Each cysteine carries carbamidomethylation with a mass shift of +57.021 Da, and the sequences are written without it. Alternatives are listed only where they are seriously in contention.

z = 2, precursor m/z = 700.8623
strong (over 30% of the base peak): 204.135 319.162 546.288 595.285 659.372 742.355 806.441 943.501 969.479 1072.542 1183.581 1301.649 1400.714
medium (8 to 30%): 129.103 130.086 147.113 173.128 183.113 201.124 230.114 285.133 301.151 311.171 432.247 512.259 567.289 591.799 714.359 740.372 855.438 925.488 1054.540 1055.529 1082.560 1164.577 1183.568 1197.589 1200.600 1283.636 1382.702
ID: VTQEHFINLN[+0.9840]GK
Assignment confidence: 0.99
Mods: deamidation on N10; Chemical formula: C62H97N17O20; Monoisotopic mass: 1399.7096 Da; Intensity explained: 91%; Bond coverage: 11 of 11; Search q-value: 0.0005; Neutral mass: 1399.710 Da
Labelled peaks:
129.103,y1-H2O
130.086,y1-NH3
147.113,y1
173.128,a2
183.113,b2-H2O
201.124,b2
204.135,y2
230.114,internal TQ
285.133,internal HF
301.151,y3-H2O
311.171,b3-H2O
319.162,y3
432.247,y4
512.259,internal HFIN
546.288,y5
567.289,a5
591.799,y10-H2O^2
595.285,b5
659.372,y6
714.359,a6
742.355,b6
806.441,y7
855.438,b7
943.501,y8
969.479,b8
1054.540,y9-H2O
1072.542,y9
1082.560,b9
1183.568,y10-NH3
1197.589,b10
1200.600,y10
1283.636,y11-H2O
1301.649,y11
1400.714,precursor

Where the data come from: Species listed for the study: Spodoptera frugiperda and Trichoplusia ni. Conditions of this sample: strain: High Five; material: cells; extract: tryptic peptides, high pH reversed-phase prefractionated; method: MaxQuant Andromeda peak list, HCD FTMS. Enzyme used for proteolysis: trypsin. Fragment m/z values are singly charged equivalents where a charge could be assigned, and as recorded otherwise.